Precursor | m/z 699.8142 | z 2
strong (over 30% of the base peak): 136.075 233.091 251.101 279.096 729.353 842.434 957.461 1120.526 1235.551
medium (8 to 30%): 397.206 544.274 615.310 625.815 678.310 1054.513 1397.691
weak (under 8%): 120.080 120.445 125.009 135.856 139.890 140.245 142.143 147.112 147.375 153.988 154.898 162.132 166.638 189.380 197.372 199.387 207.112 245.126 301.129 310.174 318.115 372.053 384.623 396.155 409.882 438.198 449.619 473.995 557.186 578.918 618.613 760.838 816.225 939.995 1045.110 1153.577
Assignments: 147.112 y(1) +K, 310.174 y(2) +Y, 397.206 y(3) +S, 544.274 y(4) +F, 615.310 y(5) +A, 729.353 y(6) +N, 842.434 y(7) +L, 957.461 y(8) +D, 1120.526 y(9) +Y, 1235.551 y(10) +D, 279.096 b(2) +YD, 557.186 b(4) +YD, 251.101 a(2), 120.080 immonium F, 136.075 immonium Y
Peptide call: YDYDLNAFSYK
Certainty: secure
Alternative assignments: nothing close
Monoisotopic mass: 1397.6139 Da | Error: -0.1 ppm | Matched intensity: 71% | Bond coverage: 10 of 10 | Observed mass: 1397.614 Da

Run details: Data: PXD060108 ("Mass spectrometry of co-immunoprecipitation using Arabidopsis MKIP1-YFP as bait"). Sample origin: Arabidopsis thaliana. Co-immunoprecipitation with anti-YFP beads coupled to shotgun proteomics was used to identify proteins bound to the plastid protein MKIP1 in Arabidopsis lines expressing MKIP1-YFP, with untransformed wild-type (Col-0) plants as controls. Three independent experiments with multiple replicate plants were analysed separately. The sample: strain: Col-0; extract: anti-YFP co-immunoprecipitate. Protein digestion was performed with trypsin. Instrument for these spectra: Q Exactive. Peaks come from MaxQuant's processed lists, in which most multiply charged fragments are given as 1+.